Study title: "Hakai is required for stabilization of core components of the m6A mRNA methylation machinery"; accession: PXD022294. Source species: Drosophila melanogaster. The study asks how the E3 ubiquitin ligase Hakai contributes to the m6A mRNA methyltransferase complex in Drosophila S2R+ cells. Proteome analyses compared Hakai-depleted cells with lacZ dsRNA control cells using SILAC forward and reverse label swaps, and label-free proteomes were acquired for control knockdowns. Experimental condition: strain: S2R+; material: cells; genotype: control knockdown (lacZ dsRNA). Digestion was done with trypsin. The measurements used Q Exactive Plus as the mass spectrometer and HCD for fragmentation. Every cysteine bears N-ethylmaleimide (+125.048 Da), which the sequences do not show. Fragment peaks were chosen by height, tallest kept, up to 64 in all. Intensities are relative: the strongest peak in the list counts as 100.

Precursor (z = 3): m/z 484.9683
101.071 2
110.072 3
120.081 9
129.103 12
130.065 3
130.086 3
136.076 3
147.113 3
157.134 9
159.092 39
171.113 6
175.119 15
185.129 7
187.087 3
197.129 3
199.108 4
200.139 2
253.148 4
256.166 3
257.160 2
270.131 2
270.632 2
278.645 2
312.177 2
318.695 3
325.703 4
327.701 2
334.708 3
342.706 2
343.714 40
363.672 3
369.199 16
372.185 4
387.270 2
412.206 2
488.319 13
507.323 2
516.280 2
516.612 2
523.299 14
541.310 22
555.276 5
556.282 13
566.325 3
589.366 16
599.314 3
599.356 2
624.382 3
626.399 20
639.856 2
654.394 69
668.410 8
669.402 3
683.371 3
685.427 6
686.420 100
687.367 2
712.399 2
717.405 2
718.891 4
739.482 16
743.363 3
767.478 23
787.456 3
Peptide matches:
1. RVPTSLIPTTLVR (0.99)
Modified residues: none
Chemical formula: C65H117N19O18
Precursor mass error: +0.5 ppm
Intensity explained: 66%
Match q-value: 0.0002
Protein: RNA-binding protein 4F (Rnp4F, Q9W4D2)
Residues: 818-830
Organism: Drosophila melanogaster
Precursor neutral mass: 1451.883 Da
Annotated peaks: 175.119 [y1], 387.270 [y3], 488.319 [y4], 589.366 [y5], 686.420 [y6], 343.714 [y6(2+)], 541.310 [b5], 654.394 [b6], 327.701 [b6(2+)], 767.478 [b7], 257.160 [y2-NH3], 668.410 [y6-H2O], 334.708 [y6-H2O(2+)], 120.081 [b2-NH3(2+)], 523.299 [b5-H2O], 318.695 [b6-H2O(2+)], 626.399 [a6], 739.482 [a7], 171.113 [int. PT-CO], 197.129 [int. VP], 199.108 [int. PT]